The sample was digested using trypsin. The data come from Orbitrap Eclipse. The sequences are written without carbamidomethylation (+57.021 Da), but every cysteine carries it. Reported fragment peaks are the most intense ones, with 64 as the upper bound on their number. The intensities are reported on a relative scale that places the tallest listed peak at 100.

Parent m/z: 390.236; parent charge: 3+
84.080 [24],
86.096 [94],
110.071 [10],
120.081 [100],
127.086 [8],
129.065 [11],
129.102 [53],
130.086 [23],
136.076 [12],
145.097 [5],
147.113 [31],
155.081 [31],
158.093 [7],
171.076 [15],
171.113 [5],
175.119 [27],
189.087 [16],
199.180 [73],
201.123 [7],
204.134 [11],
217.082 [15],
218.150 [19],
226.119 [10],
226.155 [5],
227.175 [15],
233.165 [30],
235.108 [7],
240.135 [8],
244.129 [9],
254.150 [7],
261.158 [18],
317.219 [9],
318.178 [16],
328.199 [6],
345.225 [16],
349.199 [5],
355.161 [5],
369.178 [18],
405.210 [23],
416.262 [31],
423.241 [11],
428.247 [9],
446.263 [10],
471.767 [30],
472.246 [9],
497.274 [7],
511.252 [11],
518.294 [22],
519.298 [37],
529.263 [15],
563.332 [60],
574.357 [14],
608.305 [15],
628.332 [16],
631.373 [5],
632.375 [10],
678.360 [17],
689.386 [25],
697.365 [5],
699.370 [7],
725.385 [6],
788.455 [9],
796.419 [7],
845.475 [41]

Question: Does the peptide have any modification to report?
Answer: No.

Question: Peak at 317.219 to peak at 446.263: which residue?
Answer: Gap 129.044: glutamate (E), residue mass 129.043.

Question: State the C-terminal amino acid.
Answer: Lysine (K)

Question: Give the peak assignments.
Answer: 147.113 -> y1, 218.150 -> y2, 317.219 -> y3, 446.263 -> y4, 574.357 -> y5, 689.386 -> y6, 788.455 -> y7, 845.475 -> y8, 423.241 -> y8 2+, 471.767 -> y9 2+, 227.175 -> b2, 129.102 -> y1-H2O, 130.086 -> y1-NH3, 201.123 -> y2-NH3, 428.247 -> y4-H2O, 519.298 -> y10-H2O 2+, 199.180 -> a2, 254.150 -> PGV internal, 369.178 -> PGVD internal, 497.274 -> PGVDK internal, 84.080 -> Imm-K-NH3, 86.096 -> Imm-L/I

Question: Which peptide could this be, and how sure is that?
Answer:
1. LLPGVDKEVAK (prob. 0.99)

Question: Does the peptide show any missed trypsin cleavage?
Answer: 1, C-terminal to K7.